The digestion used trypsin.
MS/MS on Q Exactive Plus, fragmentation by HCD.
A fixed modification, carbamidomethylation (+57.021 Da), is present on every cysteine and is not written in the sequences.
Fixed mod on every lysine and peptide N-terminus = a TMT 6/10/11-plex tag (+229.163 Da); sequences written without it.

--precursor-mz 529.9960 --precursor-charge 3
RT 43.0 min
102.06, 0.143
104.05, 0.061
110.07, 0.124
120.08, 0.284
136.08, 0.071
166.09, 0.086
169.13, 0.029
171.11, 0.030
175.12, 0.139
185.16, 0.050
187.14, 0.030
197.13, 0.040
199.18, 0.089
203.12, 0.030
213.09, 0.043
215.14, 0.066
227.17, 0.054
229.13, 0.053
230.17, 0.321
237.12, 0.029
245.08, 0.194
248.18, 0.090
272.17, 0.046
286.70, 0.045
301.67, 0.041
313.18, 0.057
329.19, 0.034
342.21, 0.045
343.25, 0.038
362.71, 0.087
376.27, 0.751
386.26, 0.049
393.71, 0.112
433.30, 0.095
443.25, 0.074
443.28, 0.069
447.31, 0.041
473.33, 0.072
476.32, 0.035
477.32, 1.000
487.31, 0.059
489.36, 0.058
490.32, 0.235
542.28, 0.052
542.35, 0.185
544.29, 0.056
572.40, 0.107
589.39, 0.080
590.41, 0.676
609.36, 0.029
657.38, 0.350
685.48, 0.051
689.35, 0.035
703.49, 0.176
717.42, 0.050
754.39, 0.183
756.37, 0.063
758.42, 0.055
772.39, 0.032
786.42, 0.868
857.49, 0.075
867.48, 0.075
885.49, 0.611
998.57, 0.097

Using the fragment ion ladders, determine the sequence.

The precursor ion at m/z 529.9960 carries charge 3+, so its neutral mass is 1586.966 Da.

y series, read from the C-terminus, beginning at water plus a proton (19.018):
y1 376.27: +357.25 = K(+229.16)
y2 477.32: +101.05 = T
y3 590.41: +113.09 = L/I
y4 703.49: +113.08 = L/I
Mass difference, last y ion to MH+: 884.48 = residues not identified by this step

The b ladder begins at 1.007 (a proton) and is read from the N-terminus:
b 386.26: +385.25 = a mass that would fit R, or G + V, after taking off the terminal +229.16
b 443.28: +57.02 = G
b 542.35: +99.07 = V
b 657.38: +115.03 = D
b 786.42: +129.04 = E
b 885.49: +99.07 = V
b 998.57: +113.08 = L/I
(MH+ - H2O) less the final b ion: 571.39 = residues not identified by this step

Partial sequence: [385.25]GVDEVLLTK. Leu and Ile weigh the same, so both are written L.

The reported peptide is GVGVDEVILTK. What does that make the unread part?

385.25: [TMT6plex]-GV, 385.253 by calculation
Its calculated mass is 1586.965 Da, and the precursor gives 1586.966.

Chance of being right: 99%
Matched peaks: y1+ (376.27), y2+ (477.32), y3+ (590.41), y4+ (703.49), b2+ (386.26), b3+ (443.28), b4+ (542.35), b5+ (657.38), b6+ (786.42), b7+ (885.49), b8+ (998.57), y3-H2O+ (572.40), y3-H2O++ (286.70), y4-H2O+ (685.48), y4-H2O++ (343.25), b7-H2O+ (867.48), a6+ (758.42), a7+ (857.49), LT-CO internal (187.14), LT-H2O internal (197.13), IL-CO internal (199.18), LT internal (215.14), IL internal (227.17), DE internal (245.08), imm(E) (102.06), tag ion (230.17)